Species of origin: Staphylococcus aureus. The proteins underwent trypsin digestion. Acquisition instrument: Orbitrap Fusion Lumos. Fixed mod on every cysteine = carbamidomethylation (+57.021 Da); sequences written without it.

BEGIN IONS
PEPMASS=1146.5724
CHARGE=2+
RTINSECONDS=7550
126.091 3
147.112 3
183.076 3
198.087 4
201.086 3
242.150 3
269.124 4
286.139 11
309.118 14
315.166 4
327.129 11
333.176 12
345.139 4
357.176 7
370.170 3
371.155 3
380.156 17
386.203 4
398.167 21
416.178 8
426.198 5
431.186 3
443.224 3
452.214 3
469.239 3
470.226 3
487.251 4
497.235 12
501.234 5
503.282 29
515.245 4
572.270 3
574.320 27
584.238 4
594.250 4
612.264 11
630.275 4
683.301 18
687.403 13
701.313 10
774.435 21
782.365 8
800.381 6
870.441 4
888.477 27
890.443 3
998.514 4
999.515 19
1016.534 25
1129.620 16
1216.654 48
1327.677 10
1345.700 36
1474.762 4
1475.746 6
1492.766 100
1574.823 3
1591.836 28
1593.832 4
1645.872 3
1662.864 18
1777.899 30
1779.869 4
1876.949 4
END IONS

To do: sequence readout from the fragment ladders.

In neutral form, the 2+ precursor at m/z 1146.5724 has a mass of 2291.130 Da.

The y series goes from the C-terminus, and its starting value is water plus a proton (19.018):
y1 147.112: +128.094 = K
y 333.176: +186.064 = a mass that would fit W, or A + D, or E + G
y 503.282: +170.106 = a mass that would fit A + V, or G + L/I
y 574.320: +71.038 = A
y 687.403: +113.083 = L/I
y 774.435: +87.032 = S
y 888.477: +114.042 = N
y 1016.534: +128.057 = Q
y 1129.620: +113.086 = L/I
y 1216.654: +87.034 = S
y 1345.700: +129.046 = E
y 1492.766: +147.066 = F
y 1591.836: +99.070 = V
y 1662.864: +71.028 = A
y 1777.899: +115.035 = D
y 1876.949: +99.050 = V
What is left from the last y ion to MH+: 415.19 = an unread stretch

For the b series, read from the N-terminus and start from a proton (1.007):
b2 201.086: +200.079 = a mass that would fit A + E
b4 345.139: +144.053 = a mass that would fit G + S
b5 416.178: +71.039 = A
b6 515.245: +99.067 = V
b7 630.275: +115.030 = D
b8 701.313: +71.038 = A
b9 800.381: +99.068 = V

Combined: [200.079 Da][144.053 Da]AVDAVFESLQNSLA[170.106 Da][186.064 Da]K. These steps give only the mass of each gap. Any L could be I.

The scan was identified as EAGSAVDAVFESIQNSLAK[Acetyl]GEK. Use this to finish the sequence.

200.079 Da is EA, whose residues add up to 200.080.
144.053 Da is GS, whose residues add up to 144.053.
170.106 Da is K[Acetyl], whose residues add up to 170.106.
186.064 Da is GE, whose residues add up to 186.064.
Its calculated mass is 2291.128 Da, and the precursor gives 2291.130.

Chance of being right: 90%
Assignments:
| m/z | ion |
|---|---|
| 126.091 | immonium K(ac)-NH3 |
| 147.112 | y(1) |
| 183.076 | b(2)-H2O |
| 201.086 | b(2) |
| 242.150 | int IQ |
| 286.139 | int AVD |
| 315.166 | y(3)-H2O |
| 327.129 | b(4)-H2O |
| 333.176 | y(3) |
| 345.139 | b(4) |
| 357.176 | int K[Acetyl]GE |
| 386.203 | int NSLA |
| 398.167 | b(5)-H2O |
| 416.178 | b(5) |
| 443.224 | int SIQN |
| 487.251 | a(6) |
| 497.235 | b(6)-H2O |
| 503.282 | y(4) |
| 515.245 | b(6) |
| 574.320 | y(5) |
| 612.264 | b(7)-H2O |
| 630.275 | b(7) |
| 683.301 | b(8)-H2O |
| 687.403 | y(6) |
| 701.313 | b(8) |
| 774.435 | y(7) |
| 782.365 | b(9)-H2O |
| 800.381 | b(9) |
| 888.477 | y(8) |
| 998.514 | y(9)-H2O |
| 999.515 | y(9)-NH3 |
| 1016.534 | y(9) |
| 1129.620 | y(10) |
| 1216.654 | y(11) |
| 1327.677 | y(12)-H2O |
| 1345.700 | y(12) |
| 1474.762 | y(13)-H2O |
| 1475.746 | y(13)-NH3 |
| 1492.766 | y(13) |
| 1574.823 | y(14)-NH3 |
| 1591.836 | y(14) |
| 1662.864 | y(15) |
| 1777.899 | y(16) |
| 1876.949 | y(17) |